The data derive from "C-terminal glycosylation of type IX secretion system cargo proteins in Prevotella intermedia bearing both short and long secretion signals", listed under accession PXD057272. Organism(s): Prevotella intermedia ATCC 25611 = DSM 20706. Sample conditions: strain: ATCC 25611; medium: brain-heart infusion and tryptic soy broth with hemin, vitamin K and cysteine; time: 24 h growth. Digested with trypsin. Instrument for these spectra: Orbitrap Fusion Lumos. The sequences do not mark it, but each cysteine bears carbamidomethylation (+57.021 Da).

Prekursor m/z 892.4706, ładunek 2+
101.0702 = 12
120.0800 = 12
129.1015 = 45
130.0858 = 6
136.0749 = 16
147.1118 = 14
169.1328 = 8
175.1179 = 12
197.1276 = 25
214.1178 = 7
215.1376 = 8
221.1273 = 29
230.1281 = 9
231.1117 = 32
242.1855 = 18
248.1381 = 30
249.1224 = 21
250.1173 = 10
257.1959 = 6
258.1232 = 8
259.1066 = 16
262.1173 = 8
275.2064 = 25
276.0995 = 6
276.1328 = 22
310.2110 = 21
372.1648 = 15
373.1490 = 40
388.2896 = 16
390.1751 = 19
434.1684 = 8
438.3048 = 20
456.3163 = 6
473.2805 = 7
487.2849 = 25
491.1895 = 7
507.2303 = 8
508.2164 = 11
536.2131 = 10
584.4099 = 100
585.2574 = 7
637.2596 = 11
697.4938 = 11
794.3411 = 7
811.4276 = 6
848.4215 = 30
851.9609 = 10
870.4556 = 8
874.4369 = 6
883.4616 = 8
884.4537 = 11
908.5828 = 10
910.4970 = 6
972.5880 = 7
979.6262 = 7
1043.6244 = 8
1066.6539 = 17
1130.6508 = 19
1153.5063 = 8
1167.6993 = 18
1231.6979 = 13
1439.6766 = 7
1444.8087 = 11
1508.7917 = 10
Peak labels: 147.11 -> y1; 275.21 -> y2; 388.29 -> y3; 584.41 -> y5; 697.49 -> y6; 972.59 -> y8; 1043.62 -> y9; 1130.65 -> y10; 1231.70 -> y11; 276.13 -> b2; 390.18 -> b3; 129.10 -> y1-H2O; 130.09 -> y1-NH3; 257.20 -> y2-H2O; 908.58 -> y8-CH4SO; 979.63 -> y9-CH4SO; 1066.65 -> y10-CH4SO; 1167.70 -> y11-CH4SO; 1444.81 -> y13-CH4SO; 258.12 -> b2-H2O; 259.11 -> b2-NH3; 372.16 -> b3-H2O; 373.15 -> b3-NH3; 536.21 -> b4-NH3; 637.26 -> b5-NH3; 794.34 -> b7-H2O; 101.07 -> a1; 248.14 -> a2; 883.46 -> p-H2O^2+; 169.13 -> PV-CO internal; 197.13 -> PV internal; 242.19 -> LK internal; 262.12 -> FN internal; 276.10 -> M[Oxidation]Q internal; 310.21 -> IPV internal; 434.17 -> SAM[Oxidation]Q internal; 438.30 -> PVLK internal; 120.08 -> immonium F; 136.07 -> immonium Y
Sequence: QFNYTSAM[Oxidation]QIPVLKK (high, 99%)
Calculated monoisotopic mass: 1782.9338 Da
Matched intensity: 69%
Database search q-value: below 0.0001
Source protein: Large ribosomal subunit protein uL5 (rplE, A0A0H5B2S4)
Position in protein: 21-35
Organism: Prevotella intermedia
Measured neutral mass: 1782.927 Da
Order not fixed by the main ion series: Q1-F2, M8-Q9, P11-V12